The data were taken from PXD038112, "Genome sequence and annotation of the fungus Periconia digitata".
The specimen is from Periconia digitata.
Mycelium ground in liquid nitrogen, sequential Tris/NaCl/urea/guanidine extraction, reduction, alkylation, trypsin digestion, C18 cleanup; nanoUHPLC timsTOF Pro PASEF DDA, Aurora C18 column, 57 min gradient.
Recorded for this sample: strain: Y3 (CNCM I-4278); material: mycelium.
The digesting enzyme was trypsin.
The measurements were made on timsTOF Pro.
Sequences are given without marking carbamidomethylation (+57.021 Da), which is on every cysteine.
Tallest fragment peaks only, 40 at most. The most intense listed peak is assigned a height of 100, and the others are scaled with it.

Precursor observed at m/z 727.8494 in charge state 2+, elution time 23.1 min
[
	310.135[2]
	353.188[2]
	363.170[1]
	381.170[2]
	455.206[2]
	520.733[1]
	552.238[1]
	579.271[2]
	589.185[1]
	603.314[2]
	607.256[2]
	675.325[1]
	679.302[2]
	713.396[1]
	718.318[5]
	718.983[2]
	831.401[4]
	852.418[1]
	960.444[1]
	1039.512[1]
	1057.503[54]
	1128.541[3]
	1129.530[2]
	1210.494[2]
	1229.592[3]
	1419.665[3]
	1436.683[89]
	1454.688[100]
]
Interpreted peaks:
- 310.135: b3-NH3
- 381.170: b4-NH3
- 718.318: y5
- 831.401: y6
- 852.418: b8
- 960.444: y7
- 1039.512: y8-H2O
- 1057.503: y8
- 1128.541: y9
- 1229.592: y10
Candidates:
  QPTAPELDNQWR (confidence 0.99)
Modified residues: none; Precursor mass error: -7.4 ppm; Matched intensity: 26%; Protein: RRM domain-containing protein (PDIGIT_LOCUS14108, A0A9W4UUE4); Order not fixed by the main ion series: Q1-P2, N9-R12